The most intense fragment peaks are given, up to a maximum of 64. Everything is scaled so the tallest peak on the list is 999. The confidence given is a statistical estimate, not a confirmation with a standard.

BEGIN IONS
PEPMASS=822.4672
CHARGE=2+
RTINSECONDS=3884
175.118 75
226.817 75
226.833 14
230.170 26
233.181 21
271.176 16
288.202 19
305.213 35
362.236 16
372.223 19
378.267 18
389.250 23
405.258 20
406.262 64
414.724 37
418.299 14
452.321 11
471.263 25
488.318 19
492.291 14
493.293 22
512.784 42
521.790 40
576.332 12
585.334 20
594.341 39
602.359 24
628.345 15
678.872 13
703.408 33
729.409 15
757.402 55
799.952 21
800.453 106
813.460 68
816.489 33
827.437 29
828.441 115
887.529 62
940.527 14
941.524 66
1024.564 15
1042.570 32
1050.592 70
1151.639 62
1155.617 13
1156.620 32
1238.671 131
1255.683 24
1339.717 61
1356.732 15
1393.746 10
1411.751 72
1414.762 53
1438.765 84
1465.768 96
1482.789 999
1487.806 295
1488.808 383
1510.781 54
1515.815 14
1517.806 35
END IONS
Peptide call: (tmtpro)-TSTYALTNVTLR
Certainty: 99%
Calculated monoisotopic mass: 1642.9215 Da
Precursor mass error: -1.0 ppm
Backbone bonds with an ion: 11 of 11
Organism: Bdellovibrio bacteriovorus
Stretches of unproven order: none
Fragment annotation: {"175.118": "y_1", "288.202": "y_2", "389.250": "y_3", "488.318": "y_4", "602.359": "y_5", "703.408": "y_6", "816.489": "y_7", "887.529": "y_8", "1050.592": "y_9", "1151.639": "y_10", "1238.671": "y_11", "406.262": "b_1", "493.293": "b_2", "594.341": "b_3", "757.402": "b_4", "828.441": "b_5", "941.524": "b_6", "1042.570": "b_7", "1156.620": "b_8", "1255.683": "b_9", "1356.732": "b_10", "271.176": "y_2-NH3", "372.223": "y_3-NH3", "585.334": "y_5-NH3", "1024.564": "b_7-H2O", "378.267": "a_1", "729.409": "a_4", "813.460": "precursor-H2O²⁺", "305.213": "tag ion"}

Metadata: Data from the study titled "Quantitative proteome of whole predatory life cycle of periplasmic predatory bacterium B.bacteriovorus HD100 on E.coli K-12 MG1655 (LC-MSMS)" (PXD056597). The material is from Bdellovibrio bacteriovorus HD100. Recorded for this sample: strain: HD100 and K-12 MG1655; material: cell pellet; genotype: wild type; medium: Ca/HEPES buffer. Proteolysis was carried out with trypsin. Mass spectrometer used: Orbitrap Fusion Lumos.